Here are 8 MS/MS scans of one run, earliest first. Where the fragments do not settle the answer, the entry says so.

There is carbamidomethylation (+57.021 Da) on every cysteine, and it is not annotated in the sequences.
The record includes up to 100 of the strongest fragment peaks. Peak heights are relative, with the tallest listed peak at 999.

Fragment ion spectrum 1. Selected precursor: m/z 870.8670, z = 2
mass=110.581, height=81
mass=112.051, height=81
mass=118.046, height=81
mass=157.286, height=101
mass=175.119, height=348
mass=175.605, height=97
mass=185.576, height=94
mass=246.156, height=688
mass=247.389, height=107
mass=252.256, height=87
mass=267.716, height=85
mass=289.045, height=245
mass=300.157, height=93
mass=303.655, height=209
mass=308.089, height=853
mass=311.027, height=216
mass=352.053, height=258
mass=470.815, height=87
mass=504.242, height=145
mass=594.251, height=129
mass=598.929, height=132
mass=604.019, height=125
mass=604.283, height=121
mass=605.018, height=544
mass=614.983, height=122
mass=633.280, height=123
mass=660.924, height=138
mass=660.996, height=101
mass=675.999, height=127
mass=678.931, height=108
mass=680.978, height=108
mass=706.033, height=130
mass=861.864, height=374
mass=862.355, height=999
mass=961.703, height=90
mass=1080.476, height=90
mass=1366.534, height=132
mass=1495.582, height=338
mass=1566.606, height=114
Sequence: NSLQEQQEEEEEAR and a sodium ion in place of a proton (+21.982 Da), position not fixed by the fragments (0.40)
Ions assigned: p-NH3++ 862.355 | y(2) 246.156 | p-H2O++ 861.864 | y(1) 175.119 | b(12) 1495.582 | y(4) 504.242 | b(11) 1366.534 | b(5) 594.251 | y(5) 633.280 | b(13) 1566.606

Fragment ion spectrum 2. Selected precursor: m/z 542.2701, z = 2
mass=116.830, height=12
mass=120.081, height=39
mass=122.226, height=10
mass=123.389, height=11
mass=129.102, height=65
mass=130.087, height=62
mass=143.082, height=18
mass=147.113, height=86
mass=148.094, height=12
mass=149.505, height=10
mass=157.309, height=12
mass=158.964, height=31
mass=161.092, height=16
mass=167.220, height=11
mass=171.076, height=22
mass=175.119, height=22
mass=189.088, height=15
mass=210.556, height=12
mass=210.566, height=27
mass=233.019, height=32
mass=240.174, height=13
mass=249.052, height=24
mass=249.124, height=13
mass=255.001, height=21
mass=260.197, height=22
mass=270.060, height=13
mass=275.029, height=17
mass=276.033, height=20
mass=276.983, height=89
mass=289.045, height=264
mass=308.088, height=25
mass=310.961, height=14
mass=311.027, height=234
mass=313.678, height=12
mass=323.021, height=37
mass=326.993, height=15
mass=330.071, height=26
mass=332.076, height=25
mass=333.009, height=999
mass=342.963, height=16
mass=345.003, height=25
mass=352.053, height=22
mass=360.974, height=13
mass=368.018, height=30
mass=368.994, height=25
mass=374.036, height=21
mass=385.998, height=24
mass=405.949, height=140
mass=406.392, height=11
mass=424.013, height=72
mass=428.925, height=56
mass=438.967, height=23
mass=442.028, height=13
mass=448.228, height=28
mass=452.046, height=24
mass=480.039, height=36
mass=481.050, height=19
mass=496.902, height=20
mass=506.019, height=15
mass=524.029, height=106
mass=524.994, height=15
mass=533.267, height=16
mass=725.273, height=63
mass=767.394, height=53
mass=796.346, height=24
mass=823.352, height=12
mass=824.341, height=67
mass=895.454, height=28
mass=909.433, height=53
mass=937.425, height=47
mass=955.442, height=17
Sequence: STQGAEEVLK and a sodium ion in place of a proton (+21.982 Da), position not fixed by the fragments (0.40)
Ions assigned: y(1) 147.113 | b(8) 824.341 | y(1)-H2O 129.102 | b(7) 725.273 | y(1)-NH3 130.087 | a(9) 909.433 | y(7) 767.394 | b(9) 937.425 | y(8)++ 448.228 | y(8) 895.454 | a(8) 796.346 | b(2)-H2O 171.076 | y(2) 260.197 | a(2) 161.092 | p-H2O++ 533.267 | b(2) 189.088

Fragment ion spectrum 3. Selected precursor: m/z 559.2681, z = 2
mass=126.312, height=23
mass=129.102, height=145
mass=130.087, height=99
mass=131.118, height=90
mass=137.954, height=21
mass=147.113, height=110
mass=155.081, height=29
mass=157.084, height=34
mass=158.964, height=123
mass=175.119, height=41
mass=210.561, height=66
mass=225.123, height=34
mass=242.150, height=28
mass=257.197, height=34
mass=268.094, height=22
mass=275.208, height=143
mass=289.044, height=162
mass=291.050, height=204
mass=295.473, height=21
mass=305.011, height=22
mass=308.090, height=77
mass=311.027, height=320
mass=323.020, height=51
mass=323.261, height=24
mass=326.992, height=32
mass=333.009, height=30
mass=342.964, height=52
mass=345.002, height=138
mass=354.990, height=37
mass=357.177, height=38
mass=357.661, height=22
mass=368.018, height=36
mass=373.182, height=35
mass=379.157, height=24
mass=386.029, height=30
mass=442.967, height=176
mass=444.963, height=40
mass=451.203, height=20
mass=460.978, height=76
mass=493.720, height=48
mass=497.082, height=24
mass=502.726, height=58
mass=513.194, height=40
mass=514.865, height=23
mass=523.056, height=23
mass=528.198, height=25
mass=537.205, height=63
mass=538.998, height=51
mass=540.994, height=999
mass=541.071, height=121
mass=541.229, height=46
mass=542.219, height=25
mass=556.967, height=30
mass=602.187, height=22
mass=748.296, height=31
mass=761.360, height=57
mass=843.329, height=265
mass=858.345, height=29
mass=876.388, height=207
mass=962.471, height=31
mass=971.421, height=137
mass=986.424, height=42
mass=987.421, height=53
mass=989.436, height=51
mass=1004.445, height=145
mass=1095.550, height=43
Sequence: IQDWYDKK and a sodium ion in place of a proton (+21.982 Da), position not fixed by the fragments (0.90)
Taxon: Homo sapiens
Ions assigned: b(6) 843.329 | y(6) 876.388 | y(7) 1004.445 | y(1)-H2O 129.102 | y(2) 275.208 | b(7) 971.421 | y(1) 147.113 | y(1)-NH3 130.087 | y(7)++ 502.726 | y(5) 761.360 | y(7)-NH3 987.421 | y(7)-H2O++ 493.720 | b(3) 357.177 | y(2)-H2O 257.197 | b(2)-NH3 225.123 | b(2) 242.150 | int. DWYD(na) 602.187

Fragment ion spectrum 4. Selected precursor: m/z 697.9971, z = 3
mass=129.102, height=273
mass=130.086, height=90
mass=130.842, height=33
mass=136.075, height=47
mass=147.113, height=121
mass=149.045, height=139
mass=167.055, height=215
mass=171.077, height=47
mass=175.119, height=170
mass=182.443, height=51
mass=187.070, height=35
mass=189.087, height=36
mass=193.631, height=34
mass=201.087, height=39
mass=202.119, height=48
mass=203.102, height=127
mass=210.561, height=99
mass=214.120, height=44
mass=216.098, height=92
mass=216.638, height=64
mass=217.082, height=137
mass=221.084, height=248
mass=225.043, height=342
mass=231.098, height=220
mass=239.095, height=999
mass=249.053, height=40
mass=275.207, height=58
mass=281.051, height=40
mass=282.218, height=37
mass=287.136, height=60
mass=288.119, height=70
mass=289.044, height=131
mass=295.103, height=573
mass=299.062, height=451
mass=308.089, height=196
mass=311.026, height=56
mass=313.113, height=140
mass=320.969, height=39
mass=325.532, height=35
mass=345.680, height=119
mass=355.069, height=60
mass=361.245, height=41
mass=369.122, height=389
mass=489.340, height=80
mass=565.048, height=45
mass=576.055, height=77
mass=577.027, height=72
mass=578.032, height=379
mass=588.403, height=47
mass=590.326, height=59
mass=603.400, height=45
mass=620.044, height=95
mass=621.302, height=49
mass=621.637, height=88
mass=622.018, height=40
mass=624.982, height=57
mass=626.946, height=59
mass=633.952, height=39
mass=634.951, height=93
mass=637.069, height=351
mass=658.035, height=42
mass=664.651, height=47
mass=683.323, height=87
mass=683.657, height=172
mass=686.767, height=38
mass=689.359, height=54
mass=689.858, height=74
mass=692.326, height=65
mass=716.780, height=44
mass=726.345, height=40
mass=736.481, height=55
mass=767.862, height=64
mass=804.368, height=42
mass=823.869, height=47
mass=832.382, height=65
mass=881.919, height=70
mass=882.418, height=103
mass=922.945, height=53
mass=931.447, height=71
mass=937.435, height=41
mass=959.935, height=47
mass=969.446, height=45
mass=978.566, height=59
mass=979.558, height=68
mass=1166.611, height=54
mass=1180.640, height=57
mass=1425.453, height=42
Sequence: TEVVETTQVYTEEETRR with a sodium ion in place of a proton (+21.982 Da) (unlocalised) (0.40)
Ions assigned: b(2) 231.098 | y(1) 175.119 | a(2) 203.102 | y(5)++ 345.680 | y(14)++ isotope 882.418 | y(15)+++ isotope 621.637 | y(15)++ 931.447 | y(14)++ 881.919 | y(13)++ 832.382 | p-NH3+++ 692.326 | y(12)++ 767.862 | y(3)++ 216.638 | y(15)-NH3++ 922.945 | y(15)+++ 621.302 | y(13)-NH3++ 823.869 | immonium Y 136.075

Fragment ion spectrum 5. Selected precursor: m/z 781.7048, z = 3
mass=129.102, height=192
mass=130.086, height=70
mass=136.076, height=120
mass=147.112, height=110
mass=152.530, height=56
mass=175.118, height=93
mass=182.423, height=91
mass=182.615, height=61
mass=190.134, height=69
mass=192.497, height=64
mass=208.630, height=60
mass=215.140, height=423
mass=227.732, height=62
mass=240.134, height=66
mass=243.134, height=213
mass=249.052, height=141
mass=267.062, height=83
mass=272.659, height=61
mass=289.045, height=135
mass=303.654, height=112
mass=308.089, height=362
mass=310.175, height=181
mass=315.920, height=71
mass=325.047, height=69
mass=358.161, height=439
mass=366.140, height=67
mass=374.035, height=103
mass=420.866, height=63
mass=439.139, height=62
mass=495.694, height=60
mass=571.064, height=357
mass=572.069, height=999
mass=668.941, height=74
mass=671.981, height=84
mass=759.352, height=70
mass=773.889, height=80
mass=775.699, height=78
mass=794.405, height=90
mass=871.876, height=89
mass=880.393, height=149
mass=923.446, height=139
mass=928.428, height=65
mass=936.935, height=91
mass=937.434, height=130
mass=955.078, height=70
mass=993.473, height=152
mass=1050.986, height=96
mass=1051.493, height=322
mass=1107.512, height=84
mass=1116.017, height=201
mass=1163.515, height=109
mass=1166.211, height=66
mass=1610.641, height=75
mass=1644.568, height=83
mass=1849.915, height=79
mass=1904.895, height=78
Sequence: LEDLLQDAQDEKEQLNEYK + a sodium ion in place of a proton (+21.982 Da) (site open) (0.90)
Taxon: Mus musculus
Ions assigned: b(3) 358.161 | a(2) 215.140 | b(2) 243.134 | y(1)-H2O 129.102 | y(2) 310.175 | y(16)++ 993.473 | y(14)++ 880.393 | y(7) 923.446 | y(15)++ isotope 937.434 | immonium Y 136.076 | y(1) 147.112 | b(10) 1163.515 | y(17)++ 1050.986 | y(15)++ 936.935 | y(6) 794.405 | y(14)-NH3++ 871.876 | b(16) 1904.895 | p-H2O+++ 775.699 | y(1)-NH3 130.086 | y(15)-NH3++ 928.428

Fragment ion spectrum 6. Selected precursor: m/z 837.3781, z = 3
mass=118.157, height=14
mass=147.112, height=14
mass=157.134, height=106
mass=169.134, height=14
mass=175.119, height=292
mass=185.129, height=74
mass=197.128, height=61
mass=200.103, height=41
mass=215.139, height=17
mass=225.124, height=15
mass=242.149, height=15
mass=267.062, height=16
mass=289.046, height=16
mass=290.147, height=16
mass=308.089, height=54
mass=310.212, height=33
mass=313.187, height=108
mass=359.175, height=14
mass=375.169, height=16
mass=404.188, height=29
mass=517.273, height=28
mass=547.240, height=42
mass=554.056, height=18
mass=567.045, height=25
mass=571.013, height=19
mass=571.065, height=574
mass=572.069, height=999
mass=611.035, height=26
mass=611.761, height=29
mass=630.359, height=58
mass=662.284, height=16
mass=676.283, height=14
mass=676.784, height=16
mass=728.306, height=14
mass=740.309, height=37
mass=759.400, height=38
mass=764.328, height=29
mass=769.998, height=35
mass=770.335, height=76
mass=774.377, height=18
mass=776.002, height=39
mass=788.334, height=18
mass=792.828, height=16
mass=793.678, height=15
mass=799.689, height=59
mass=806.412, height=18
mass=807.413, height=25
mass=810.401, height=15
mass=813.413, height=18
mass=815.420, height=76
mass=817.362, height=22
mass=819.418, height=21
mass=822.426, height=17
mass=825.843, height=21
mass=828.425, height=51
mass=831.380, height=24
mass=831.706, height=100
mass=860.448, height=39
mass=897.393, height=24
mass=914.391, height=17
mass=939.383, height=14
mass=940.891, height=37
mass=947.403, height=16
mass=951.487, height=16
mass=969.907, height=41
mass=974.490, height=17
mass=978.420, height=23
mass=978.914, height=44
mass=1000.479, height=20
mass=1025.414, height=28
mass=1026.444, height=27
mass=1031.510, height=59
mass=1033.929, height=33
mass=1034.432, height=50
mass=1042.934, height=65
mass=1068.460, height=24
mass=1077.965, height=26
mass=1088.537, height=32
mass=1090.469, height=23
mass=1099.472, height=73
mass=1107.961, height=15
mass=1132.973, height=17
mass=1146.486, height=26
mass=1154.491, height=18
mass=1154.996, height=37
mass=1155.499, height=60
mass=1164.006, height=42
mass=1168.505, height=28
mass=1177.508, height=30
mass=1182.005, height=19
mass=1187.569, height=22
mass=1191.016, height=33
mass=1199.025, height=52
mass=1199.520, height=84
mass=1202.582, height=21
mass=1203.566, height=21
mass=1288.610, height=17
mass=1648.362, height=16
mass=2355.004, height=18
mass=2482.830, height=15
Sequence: IAQLEEELEEEQGNTELINDR and a calcium ion in place of two protons (+37.947 Da), position not fixed by the fragments (0.90)
Taxon: Mus musculus
Ions assigned: y(1) 175.119 | b(3) 313.187 | a(2) 157.134 | p-NH3+++ 831.706 | y(20)++ isotope 1199.520 | b(2) 185.129 | y(18)++ 1099.472 | y(17)++ 1042.934 | y(19)-NH3++ isotope 1155.499 | y(20)+++ 799.689 | y(9) 1031.510 | y(5) 630.359 | y(20)++ 1199.025 | y(17)-H2O++ isotope 1034.432 | y(16)++ isotope 978.914 | y(16)-NH3++ 969.907 | y(19)+++ 776.002 | y(7) 860.448 | y(6) 759.400 | y(19)-NH3++ 1154.996 | y(17)-H2O++ 1033.929 | y(3) 404.188 | y(4) 517.273 | p-H2O+++ 831.380 | y(16)++ 978.420 | y(18)-H2O++ 1090.469 | y(19)-H2O++ 1154.491 | y(8) 974.490 | y(11) 1288.610 | y(2) 290.147 | y(13)++ 792.828 | y(12)++ 728.306

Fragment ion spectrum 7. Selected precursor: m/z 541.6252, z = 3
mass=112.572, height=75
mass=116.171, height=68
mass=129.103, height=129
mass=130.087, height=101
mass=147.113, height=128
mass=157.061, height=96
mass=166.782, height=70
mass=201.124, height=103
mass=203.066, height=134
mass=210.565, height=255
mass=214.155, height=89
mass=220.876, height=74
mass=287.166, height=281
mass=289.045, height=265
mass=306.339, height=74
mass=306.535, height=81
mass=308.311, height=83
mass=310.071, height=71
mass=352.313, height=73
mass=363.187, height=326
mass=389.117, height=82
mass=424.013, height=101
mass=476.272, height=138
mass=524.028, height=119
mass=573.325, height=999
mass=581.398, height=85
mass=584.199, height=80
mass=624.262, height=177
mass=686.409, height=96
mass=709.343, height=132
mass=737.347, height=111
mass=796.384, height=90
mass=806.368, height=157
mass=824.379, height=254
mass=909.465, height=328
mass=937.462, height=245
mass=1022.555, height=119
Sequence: SDQLTGLSLLPLSEK with a sodium ion in place of a proton (+21.982 Da); the site is not settled (0.90)
Taxon: Mus musculus
Ions assigned: y(5) 573.325 | a(9) 909.465 | y(3) 363.187 | y(5)++ 287.166 | b(8) 824.379 | b(9) 937.462 | b(6) 624.262 | b(8)-H2O 806.368 | y(4) 476.272 | y(1)-H2O 129.103 | y(1) 147.113 | b(7) 737.347 | int. LS 201.124 | y(1)-NH3 130.087 | y(6) 686.409 | a(8) 796.384

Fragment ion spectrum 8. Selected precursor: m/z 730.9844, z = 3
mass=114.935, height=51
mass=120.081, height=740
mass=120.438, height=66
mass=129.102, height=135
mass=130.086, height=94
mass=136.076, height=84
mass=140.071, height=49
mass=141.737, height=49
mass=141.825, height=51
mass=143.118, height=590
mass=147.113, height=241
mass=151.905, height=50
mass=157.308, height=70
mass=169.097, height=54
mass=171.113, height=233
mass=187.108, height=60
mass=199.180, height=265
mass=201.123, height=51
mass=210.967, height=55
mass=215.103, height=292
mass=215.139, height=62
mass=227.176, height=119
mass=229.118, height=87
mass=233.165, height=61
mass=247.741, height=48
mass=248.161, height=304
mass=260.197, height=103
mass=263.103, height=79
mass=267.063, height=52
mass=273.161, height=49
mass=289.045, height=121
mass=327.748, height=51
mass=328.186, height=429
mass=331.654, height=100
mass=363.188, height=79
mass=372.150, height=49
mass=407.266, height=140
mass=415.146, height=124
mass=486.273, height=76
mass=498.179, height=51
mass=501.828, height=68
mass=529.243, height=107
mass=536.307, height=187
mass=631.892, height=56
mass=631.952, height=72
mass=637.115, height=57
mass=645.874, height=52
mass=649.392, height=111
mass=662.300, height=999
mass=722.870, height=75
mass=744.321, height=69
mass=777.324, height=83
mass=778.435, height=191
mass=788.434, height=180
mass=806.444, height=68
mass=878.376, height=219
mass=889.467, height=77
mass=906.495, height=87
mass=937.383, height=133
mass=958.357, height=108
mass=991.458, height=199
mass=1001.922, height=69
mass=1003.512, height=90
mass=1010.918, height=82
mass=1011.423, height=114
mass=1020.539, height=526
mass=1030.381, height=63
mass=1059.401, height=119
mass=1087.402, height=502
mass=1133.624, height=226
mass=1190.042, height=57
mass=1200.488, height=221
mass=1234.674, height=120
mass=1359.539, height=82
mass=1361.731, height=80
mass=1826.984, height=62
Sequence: GLFDEEMNEILTDPSDDTK + a sodium ion in place of a proton (+21.982 Da) (site open) (0.90)
Taxon: Mus musculus
Ions assigned: y(6) 662.300 | immonium F 120.081 | a(2) 143.118 | b(9) 1087.402 | y(2) 248.161 | int. IL-CO 199.180 | y(1) 147.113 | b(2) 171.113 | b(10) 1200.488 | y(8) 878.376 | y(9) 991.458 | y(1)-H2O 129.102 | y(16)++ 937.383 | int. DPSD 415.146 | a(9) 1059.401 | int. IL 227.176 | y(17)++ isotope 1011.423 | b(8) 958.357 | y(6)++ 331.654 | y(1)-NH3 130.086 | y(7) 777.324 | y(17)++ 1010.918 | y(3) 363.188 | y(17)-H2O++ 1001.922 | int. LT 215.139

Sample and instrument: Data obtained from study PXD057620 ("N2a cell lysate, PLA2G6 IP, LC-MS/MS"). The biological material was derived from Mus musculus. Recorded for this sample: strain: N2a; material: cell lysate; treatment: IgG control pull-down; medium: DMEM with 10% fetal bovine serum; extract: co-immunoprecipitation, in-gel trypsin digest. Proteins were subjected to digestion with trypsin. Spectra were acquired by HCD fragmentation; the instrument was Q Exactive.